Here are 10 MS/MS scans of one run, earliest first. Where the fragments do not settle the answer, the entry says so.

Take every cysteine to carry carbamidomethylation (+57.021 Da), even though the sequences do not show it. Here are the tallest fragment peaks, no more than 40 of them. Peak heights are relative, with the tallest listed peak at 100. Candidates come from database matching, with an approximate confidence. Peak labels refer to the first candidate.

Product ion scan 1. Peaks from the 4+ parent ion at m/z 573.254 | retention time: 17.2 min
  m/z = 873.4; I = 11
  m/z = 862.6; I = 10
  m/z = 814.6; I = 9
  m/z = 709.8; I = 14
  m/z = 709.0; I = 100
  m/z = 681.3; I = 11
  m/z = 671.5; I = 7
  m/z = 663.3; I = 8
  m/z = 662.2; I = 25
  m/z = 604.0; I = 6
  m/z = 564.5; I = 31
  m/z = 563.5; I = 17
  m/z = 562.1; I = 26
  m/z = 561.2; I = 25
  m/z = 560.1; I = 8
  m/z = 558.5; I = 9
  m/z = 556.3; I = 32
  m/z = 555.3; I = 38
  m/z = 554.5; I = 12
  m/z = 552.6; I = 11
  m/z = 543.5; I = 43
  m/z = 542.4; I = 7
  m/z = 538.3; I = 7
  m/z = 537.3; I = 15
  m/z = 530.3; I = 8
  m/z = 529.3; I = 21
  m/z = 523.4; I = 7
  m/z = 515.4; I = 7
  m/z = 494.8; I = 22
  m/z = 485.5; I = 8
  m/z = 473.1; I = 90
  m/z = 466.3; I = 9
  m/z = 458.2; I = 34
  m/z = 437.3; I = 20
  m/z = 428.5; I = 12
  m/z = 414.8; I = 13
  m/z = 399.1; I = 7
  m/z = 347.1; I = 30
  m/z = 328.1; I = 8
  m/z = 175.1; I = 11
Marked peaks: y9++ = 494.8 | y10++ = 523.4 | y13++ = 709.0 | y13+++ = 473.1 | y15++ = 814.6 | y15+++ = 543.5 | b5 = 662.2 | b7 = 873.4 | b7++ = 437.3 | y4-NH3 = 466.3 | b5 iso1 = 663.3
Peptide: TRDECPNPNCGAGVFMAQHK isolated at M+1 (prob. 0.75); or TRDECPNPN[Deamidated]CGAGVFMAQHK (prob. 0.05)
A deamidated peptide is hard to tell from a heavier isotope of the unmodified one.

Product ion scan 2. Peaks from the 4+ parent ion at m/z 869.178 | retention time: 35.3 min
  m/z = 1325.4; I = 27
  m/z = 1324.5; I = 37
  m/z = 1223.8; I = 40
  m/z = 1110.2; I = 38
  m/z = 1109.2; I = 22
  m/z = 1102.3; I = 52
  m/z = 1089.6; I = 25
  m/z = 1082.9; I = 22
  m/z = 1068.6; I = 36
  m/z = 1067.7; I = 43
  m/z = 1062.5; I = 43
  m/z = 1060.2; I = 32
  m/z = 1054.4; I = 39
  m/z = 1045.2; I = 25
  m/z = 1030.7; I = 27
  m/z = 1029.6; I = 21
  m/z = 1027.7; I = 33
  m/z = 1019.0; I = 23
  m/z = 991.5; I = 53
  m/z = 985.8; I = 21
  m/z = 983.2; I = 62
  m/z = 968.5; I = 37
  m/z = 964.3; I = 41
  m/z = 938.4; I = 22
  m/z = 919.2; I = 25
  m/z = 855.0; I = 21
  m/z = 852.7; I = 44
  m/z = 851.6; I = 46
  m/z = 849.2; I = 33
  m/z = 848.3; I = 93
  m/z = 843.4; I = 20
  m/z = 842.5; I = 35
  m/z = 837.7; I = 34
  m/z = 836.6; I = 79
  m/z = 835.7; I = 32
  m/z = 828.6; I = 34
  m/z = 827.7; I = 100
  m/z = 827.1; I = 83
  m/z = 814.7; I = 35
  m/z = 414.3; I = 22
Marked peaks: y7 = 827.7 | y7++ = 414.3 | y9 = 1027.7 | y18++ = 919.2 | y20++ = 983.2 | y21++ = 1019.0 | y22++ = 1054.4 | y23++ = 1089.6 | y37+++ = 1082.9 | y38+++ = 1102.3 | b14 = 1029.6 | b23++ = 855.0 | b33++ = 1324.5 | b39+++ = 1110.2 | y35+++ or y22-H2O++ = 1045.2 | y7 iso1 = 828.6
Peptide: GLGGGGGGGAAVAFPVAAAAGAAPSGASATEAEPPKTEKK + a calcium ion in place of two protons (+37.947 Da) (site open) (prob. 0.40)

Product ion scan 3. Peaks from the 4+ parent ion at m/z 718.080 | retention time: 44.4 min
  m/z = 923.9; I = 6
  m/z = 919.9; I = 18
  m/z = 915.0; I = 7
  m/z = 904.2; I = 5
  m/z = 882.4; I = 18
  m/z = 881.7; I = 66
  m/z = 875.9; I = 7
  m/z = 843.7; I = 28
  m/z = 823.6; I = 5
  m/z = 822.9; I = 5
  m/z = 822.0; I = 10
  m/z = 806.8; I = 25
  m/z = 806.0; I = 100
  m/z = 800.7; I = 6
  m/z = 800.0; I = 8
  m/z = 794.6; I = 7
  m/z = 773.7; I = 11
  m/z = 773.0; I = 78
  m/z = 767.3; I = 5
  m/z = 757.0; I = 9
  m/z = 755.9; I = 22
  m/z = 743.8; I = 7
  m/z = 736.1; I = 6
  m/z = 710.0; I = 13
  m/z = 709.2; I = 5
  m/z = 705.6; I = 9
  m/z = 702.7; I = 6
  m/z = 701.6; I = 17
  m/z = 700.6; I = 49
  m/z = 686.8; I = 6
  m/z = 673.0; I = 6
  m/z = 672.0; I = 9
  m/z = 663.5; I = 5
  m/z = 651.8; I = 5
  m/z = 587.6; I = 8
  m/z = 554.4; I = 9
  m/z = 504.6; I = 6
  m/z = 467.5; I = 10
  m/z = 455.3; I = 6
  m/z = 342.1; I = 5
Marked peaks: y4 = 587.6 | y5 = 700.6 | y13++ = 822.0 | y19+++ = 773.0 | y20+++ = 806.0 | y21+++ = 843.7 | y22+++ = 881.7 | y23+++ = 919.9 | b4 = 455.3 | b5 = 554.4 | b12++ = 672.0 | b13++ = 736.1 | y5 iso1 = 701.6
Peptide: LNNLVSTANDYDQPFCASHLHFQR with a sodium ion in place of a proton (+21.982 Da); the site is not settled (prob. 0.90)

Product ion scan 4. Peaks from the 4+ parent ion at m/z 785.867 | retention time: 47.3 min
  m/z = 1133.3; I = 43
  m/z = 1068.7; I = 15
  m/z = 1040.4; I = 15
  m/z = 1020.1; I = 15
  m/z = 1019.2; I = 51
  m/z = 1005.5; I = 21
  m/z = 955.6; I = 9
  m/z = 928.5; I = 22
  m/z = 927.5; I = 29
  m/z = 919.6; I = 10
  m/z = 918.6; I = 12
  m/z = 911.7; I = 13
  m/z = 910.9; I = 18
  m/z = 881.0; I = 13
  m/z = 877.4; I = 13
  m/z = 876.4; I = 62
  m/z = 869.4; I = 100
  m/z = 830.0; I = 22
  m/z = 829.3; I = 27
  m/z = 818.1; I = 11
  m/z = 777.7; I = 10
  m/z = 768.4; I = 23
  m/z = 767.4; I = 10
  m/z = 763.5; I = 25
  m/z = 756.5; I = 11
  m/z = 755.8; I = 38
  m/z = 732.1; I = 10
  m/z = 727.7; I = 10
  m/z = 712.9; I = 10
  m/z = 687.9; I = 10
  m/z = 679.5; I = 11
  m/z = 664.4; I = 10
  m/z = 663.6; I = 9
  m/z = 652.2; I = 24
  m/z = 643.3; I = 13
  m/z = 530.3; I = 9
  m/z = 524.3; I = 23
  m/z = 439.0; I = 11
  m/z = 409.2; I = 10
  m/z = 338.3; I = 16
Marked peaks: y8 = 876.4 | y8++ = 439.0 | y9 = 1005.5 | b4 = 409.2 | b13++ = 732.1 | b15++ = 818.1 | b16++ = 910.9 | b18++ = 1019.2 | b19++ = 1068.7 | b19+++ = 712.9 | b20++ = 1133.3 | b20+++ = 755.8 | y8 iso1 = 877.4
Peptide: THGLPTVDRNELEN[Deamidated]GWSEVEPISDGEMK (prob. 0.65); or THGLPTVDRN[Deamidated]ELENGWSEVEPISDGEMK (prob. 0.15)
Too few site-determining ions to place the modification firmly.

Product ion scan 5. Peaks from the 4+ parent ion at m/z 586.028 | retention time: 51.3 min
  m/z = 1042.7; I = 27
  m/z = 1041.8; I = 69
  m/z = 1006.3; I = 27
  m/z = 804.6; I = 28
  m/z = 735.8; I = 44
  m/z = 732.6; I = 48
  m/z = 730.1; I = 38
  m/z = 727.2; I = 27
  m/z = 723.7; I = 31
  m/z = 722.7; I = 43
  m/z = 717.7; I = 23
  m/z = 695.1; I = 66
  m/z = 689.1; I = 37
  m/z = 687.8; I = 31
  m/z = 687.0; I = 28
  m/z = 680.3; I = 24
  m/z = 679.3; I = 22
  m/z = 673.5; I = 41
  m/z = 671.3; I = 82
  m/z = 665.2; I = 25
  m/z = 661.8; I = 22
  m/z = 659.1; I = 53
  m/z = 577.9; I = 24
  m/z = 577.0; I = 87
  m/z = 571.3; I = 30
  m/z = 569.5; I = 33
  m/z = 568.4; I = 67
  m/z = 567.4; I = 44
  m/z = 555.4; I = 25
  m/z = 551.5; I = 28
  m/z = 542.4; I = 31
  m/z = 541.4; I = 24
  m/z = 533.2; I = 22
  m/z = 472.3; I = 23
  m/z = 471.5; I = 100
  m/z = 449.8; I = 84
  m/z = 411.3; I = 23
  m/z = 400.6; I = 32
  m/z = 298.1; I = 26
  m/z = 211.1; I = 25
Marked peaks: y12++ = 687.0 | y13++ = 722.7 | y17+++ = 673.5 | b6++ = 449.8 | b8++ = 542.4 | b11++ = 727.2 | b13+++ = 555.4 | b16++ = 1006.3 | b16+++ = 671.3 | b17++ = 1041.8 | b18+++ = 732.6
Peptide: HWYEEDANTLRPLAFEALK and a calcium ion in place of two protons (+37.947 Da), position not fixed by the fragments (prob. 0.60)

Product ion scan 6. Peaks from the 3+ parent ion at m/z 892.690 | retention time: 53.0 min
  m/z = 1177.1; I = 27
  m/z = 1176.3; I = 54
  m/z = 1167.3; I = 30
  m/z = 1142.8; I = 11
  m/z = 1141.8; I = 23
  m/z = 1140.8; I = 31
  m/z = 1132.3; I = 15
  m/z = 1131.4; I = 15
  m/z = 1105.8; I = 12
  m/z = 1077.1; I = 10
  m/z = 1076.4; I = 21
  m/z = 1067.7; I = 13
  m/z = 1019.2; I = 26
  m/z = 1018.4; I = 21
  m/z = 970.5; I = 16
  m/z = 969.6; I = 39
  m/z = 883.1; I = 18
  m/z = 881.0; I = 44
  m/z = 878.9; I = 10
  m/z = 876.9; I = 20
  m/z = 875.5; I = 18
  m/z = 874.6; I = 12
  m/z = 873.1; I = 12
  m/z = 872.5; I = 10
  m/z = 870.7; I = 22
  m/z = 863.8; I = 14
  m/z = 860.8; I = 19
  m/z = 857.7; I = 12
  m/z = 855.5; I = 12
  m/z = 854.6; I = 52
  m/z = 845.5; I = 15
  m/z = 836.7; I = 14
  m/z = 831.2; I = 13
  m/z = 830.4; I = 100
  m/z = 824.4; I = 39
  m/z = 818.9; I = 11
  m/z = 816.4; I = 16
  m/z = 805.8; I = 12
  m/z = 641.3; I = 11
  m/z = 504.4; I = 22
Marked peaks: y7 = 969.6 | y14++ = 883.1 | y17++ = 1018.4 | y18++ = 1076.4 | y19++ = 1140.8 | y20++ = 1176.3 | y21+++ = 830.4 | y22+++ = 863.8 | b6 = 641.3 | b16++ = 854.6 | b16-H2O++ = 845.5 | y7 iso1 = 970.5
Peptide: STHAEDSPSAFSSYSDWSYFNPR with a calcium ion in place of two protons (+37.947 Da); the site is not settled (prob. 0.40)

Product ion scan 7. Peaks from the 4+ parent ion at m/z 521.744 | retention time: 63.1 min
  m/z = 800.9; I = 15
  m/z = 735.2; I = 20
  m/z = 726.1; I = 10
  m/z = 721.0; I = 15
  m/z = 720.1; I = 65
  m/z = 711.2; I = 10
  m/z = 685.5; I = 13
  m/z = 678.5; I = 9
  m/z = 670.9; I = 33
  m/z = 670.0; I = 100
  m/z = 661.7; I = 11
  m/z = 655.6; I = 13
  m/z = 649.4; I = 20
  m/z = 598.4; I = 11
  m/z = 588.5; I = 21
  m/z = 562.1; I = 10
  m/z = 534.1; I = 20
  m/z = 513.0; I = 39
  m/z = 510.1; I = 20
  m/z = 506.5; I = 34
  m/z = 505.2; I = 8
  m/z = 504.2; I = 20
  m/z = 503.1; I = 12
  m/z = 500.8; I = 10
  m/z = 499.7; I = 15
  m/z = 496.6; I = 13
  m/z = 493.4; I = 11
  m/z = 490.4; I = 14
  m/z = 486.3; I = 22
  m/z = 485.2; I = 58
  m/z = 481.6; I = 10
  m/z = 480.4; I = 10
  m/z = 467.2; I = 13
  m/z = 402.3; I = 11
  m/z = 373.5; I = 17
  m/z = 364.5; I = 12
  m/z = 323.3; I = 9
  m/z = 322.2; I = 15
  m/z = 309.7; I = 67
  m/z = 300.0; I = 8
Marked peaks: y2 = 322.2 | y3 = 485.2 | y4 = 598.4 | y5 = 685.5 | y12++ = 720.1 | b3 = 402.3 | b6++ = 373.5 | b8++ = 506.5 | y3 iso1 = 486.3
Peptide: MRNPFVDLETGTSLYFR and a calcium ion in place of two protons (+37.947 Da), position not fixed by the fragments (prob. 0.90)

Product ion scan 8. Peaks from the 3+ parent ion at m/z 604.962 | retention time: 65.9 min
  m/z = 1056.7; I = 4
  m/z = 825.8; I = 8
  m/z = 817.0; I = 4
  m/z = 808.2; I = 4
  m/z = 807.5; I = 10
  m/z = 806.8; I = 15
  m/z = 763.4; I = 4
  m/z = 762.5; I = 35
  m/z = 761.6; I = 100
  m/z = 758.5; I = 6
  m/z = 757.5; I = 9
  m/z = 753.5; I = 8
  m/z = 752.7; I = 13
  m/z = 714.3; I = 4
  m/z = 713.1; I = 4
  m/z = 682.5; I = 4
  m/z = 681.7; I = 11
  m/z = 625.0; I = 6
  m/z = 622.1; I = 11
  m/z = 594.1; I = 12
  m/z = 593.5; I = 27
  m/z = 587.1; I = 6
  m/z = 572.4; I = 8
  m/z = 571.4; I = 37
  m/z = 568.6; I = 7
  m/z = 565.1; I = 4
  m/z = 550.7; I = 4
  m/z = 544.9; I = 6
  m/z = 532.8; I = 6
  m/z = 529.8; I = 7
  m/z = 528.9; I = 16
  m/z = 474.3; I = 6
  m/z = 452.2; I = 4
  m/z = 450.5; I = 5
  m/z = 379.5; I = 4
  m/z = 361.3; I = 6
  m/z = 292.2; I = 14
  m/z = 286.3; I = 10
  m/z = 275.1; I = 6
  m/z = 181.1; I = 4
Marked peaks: y3 = 361.3 | y3++ = 181.1 | y4 = 474.3 | y5 = 571.4 | y5++ = 286.3 | y6 = 757.5 | y6++ = 379.5 | y9++ = 532.8 | y10++ = 568.6 | y11++ = 625.0 | y12++ = 681.7 | y13++ = 761.6 | b2 = 292.2 | b3 = 452.2 | b9 = 1056.7 | b9++ = 528.9 | b10++ = 622.1 | y13-H2O++ = 752.7 | b2-NH3 = 275.1 | y5 iso1 = 572.4
Peptide: YQCLLAGVEWPLGER, carrying a sodium ion in place of a proton (+21.982 Da) at an undetermined site (prob. 0.90)

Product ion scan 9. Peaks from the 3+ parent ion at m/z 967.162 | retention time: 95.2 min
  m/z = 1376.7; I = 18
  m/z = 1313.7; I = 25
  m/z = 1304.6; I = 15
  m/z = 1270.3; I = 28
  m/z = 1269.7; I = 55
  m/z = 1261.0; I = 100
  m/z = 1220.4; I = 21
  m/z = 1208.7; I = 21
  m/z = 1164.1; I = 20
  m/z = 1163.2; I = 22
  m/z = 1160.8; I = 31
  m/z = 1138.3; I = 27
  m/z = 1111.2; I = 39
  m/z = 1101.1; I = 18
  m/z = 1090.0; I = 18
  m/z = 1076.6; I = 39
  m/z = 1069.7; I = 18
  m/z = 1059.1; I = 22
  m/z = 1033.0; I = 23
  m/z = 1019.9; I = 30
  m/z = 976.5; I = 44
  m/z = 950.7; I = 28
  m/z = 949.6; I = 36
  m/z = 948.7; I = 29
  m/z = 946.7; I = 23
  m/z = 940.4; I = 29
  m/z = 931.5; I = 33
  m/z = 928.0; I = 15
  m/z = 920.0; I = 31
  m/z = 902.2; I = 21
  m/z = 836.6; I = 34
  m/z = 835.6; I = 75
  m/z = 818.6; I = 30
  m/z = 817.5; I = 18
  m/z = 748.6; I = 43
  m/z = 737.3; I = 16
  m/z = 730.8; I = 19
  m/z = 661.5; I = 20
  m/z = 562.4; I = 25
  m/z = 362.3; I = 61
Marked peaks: y3 = 362.3 | y5 = 562.4 | y6 = 661.5 | y7 = 748.6 | y8 = 835.6 | y9 = 948.7 | y10 = 1019.9 | b18++ = 976.5 | b19++ = 1033.0 | b20++ = 1076.6 | b24++ = 1269.7 | y8-H2O = 817.5 | y8-NH3 = 818.6 | b21-H2O++ = 1111.2 | b22-H2O++ = 1160.8 | b24-H2O++ = 1261.0 | y23++ or b23++ = 1220.4 | y8 iso1 = 836.6
Peptide: VQ[Deamidated]MTAADSAHMLYLISFALSSVTVSQK (prob. 0.65); or VQMTAADSAHMLYLISFALSSVTVSQK isolated at M+1 (prob. 0.10)
A deamidated peptide is hard to tell from a heavier isotope of the unmodified one.

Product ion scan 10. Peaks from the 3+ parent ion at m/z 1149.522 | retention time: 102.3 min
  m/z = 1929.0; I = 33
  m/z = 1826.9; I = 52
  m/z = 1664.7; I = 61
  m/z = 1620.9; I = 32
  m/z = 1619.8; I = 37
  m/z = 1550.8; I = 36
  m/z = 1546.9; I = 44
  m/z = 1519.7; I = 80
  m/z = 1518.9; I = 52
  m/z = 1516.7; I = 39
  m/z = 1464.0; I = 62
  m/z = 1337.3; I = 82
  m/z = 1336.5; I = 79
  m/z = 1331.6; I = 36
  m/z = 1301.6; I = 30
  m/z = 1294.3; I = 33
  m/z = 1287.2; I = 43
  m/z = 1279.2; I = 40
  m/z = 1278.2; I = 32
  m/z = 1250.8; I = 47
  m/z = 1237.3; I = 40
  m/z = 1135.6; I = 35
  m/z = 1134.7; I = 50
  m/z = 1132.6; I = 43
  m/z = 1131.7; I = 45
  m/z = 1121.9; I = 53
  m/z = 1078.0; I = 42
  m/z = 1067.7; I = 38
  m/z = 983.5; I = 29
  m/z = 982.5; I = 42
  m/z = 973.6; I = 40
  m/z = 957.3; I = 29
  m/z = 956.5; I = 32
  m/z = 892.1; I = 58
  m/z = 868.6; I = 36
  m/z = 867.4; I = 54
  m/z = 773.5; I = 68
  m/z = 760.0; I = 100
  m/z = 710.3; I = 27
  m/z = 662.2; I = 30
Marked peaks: y7 = 867.4 | y8 = 982.5 | y12 = 1518.9 | y12++ = 760.0 | y13 = 1619.8 | y14++ = 892.1 | y21++ = 1287.2 | y25++ = 1516.7 | b8 = 973.6 | b14 = 1664.7 | b16 = 1929.0 | y7 iso1 = 868.6 | y8 iso1 = 983.5 | y13 iso1 = 1620.9
Peptide: DIWSPFQVNAN[Deamidated]M[Oxidation]MIYTPLYYDWQGFSSR (prob. 0.40); or DIWSPFQVN[Deamidated]ANM[Oxidation]MIYTPLYYDWQGFSSR (prob. 0.40); or DIWSPFQ[Deamidated]VNANM[Oxidation]MIYTPLYYDWQGFSSR (prob. 0.05)
Too few site-determining ions to place the modification firmly.

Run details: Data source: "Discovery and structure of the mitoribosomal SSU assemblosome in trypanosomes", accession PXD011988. Material from Trypanosoma brucei brucei TREU927 was analysed. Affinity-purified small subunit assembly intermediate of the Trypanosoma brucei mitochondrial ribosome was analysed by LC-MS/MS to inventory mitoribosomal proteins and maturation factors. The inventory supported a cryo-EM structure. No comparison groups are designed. Conditions of this sample: strain: TREU927; material: affinity-purified mitoribosomal small subunit assembly intermediate. Digest: trypsin. MS used: LTQ Orbitrap Elite. Fragments were measured at unit resolution, so match them within 0.5 m/z.